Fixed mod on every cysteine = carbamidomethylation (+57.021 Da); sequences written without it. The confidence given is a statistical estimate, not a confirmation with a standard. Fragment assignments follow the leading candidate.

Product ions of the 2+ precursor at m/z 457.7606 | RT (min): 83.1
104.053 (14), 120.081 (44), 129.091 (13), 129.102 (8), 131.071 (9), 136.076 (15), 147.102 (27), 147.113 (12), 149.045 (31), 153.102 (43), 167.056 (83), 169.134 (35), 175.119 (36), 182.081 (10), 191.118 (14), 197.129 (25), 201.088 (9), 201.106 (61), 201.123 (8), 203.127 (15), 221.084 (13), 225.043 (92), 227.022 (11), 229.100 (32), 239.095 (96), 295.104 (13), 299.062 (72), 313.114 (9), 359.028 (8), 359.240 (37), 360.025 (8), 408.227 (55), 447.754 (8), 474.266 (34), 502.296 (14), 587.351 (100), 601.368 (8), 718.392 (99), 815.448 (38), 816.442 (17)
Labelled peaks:
y1: 175.119
y3: 359.240
y4: 474.266
y5: 587.351
y6: 718.392
y7: 815.448
y7^2: 408.227
b2: 197.129
a2: 169.134
imm(M): 104.053
Proposed peptides:
1. VPMLDLAR	99%
Mods: none | Elemental formula: C40H71N11O11S | Explained intensity: 37% | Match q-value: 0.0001 | Organism: Chlamydomonas reinhardtii | Neutral mass: 913.507 Da | Order taken from the database: L6-A7

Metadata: Sample species: Chlamydomonas reinhardtii. Sample conditions: strain: 21gr (CC-1690, mt+); genotype: wild type; material: cilia. Peptides were produced with trypsin as the protease. Instrument used: Q Exactive HF. Fragmentation used: HCD.